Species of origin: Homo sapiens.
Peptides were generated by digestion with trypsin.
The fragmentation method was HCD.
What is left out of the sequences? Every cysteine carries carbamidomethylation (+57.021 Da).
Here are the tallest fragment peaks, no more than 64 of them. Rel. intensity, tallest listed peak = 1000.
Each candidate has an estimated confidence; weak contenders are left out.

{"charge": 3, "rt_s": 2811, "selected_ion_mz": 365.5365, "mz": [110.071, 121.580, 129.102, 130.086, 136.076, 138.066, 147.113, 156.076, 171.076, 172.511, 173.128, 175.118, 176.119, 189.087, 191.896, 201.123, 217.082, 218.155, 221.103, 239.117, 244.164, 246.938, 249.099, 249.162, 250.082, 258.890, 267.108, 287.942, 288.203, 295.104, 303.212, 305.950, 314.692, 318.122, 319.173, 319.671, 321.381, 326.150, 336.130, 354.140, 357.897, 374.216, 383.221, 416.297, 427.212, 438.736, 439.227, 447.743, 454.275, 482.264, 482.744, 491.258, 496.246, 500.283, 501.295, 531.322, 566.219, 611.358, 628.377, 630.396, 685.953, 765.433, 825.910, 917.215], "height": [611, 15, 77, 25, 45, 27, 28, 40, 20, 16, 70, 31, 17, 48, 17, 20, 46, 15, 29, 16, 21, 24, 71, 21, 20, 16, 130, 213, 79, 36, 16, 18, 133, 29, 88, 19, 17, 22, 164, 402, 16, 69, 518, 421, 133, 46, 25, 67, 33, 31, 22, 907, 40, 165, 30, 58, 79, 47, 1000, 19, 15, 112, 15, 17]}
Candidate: LSEHPDIRK (firm)
Intensity explained: 77%; Backbone bonds with an ion: 8 of 8; From protein: Mitochondrial 10-formyltetrahydrofolate dehydrogenase (ALDH1L2, Q3SY69); Protein positions: 658-666; Residues the ladder does not order: none
Marked peaks:
110.07,imm(H)
129.10,y1-H2O
130.09,y1-NH3
147.11,y1
173.13,a2
189.09,internal SE-CO
201.12,b2
217.08,internal SE
249.10,internal EH-H2O
267.11,internal EH
303.21,y2
314.69,y5++
336.13,internal SEH-H2O
354.14,internal SEH
374.22,y6-H2O++
383.22,y6++
416.30,y3
438.74,y7-H2O++
439.23,y7-NH3++
447.74,y7++
482.74,y8-NH3++
491.26,y8++
531.32,y4
628.38,y5
765.43,y6